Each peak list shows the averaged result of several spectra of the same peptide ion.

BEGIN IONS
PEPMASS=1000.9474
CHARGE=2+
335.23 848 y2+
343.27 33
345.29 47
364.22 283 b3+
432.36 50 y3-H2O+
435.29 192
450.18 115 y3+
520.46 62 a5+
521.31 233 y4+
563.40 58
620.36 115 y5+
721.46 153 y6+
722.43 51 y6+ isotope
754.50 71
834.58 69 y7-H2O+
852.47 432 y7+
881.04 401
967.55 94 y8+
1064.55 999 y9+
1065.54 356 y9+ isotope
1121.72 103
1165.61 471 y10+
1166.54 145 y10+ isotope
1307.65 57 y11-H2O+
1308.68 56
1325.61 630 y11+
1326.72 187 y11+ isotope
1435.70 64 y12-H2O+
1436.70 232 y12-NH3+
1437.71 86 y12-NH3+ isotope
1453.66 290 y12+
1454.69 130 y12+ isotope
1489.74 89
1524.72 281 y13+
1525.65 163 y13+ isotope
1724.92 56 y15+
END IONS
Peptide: IYSLAQC[Carbamidomethyl]TPDMTVADC[Carbamidomethyl]R [0.99]
Molecular formula: C82H133N23O29S3

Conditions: The material is from Zea mays. Spectra were acquired by HCD fragmentation. Expect fragment mass errors of up to 0.5 m/z.